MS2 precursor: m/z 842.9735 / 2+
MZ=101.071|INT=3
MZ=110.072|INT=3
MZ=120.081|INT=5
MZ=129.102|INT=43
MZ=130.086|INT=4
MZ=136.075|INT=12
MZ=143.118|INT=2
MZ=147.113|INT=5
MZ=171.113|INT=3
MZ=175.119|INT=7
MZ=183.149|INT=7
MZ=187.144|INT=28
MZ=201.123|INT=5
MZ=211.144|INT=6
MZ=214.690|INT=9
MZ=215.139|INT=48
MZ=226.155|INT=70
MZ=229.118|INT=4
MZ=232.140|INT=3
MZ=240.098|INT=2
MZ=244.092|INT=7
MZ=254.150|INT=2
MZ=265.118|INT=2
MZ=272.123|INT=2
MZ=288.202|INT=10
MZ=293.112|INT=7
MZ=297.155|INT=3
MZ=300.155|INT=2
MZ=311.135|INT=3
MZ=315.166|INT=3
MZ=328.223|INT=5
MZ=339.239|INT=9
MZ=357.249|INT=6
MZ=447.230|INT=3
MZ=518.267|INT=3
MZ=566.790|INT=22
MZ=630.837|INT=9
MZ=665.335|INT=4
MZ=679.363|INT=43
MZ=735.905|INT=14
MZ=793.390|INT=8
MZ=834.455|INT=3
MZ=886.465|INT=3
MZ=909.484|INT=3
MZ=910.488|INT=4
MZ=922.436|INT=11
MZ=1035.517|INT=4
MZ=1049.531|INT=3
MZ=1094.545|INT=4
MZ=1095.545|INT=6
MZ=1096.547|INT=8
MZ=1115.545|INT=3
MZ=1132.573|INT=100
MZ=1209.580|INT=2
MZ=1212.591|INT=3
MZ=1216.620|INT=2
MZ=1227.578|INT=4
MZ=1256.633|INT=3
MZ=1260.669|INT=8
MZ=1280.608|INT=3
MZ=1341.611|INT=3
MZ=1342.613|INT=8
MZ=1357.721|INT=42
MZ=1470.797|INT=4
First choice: none found

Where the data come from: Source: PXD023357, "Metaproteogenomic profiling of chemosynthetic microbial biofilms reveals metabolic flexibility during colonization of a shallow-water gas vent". Metaproteogenomic study of filamentous chemosynthetic microbial biofilms at a shallow-water CO2/H2S gas vent, comparing a young biofilm (grown 4 days on glass slides) with an established filament community on rocks. One sample of each stage was analysed by label-free metaproteomics, with metagenomes used for protein identification. The sample: organism: microbial mat metagenome (Epsilon- and Gammaproteobacteria); material: filamentous microbial biofilm; setting: shallow-water marine gas vent, about 3 m depth; extract: total protein, Laemmli buffer and urea, in-gel trypsin digest; method: label-free nanoLC-MS/MS, C18, Q Exactive HF, data-dependent acquisition. Digestion enzyme: trypsin.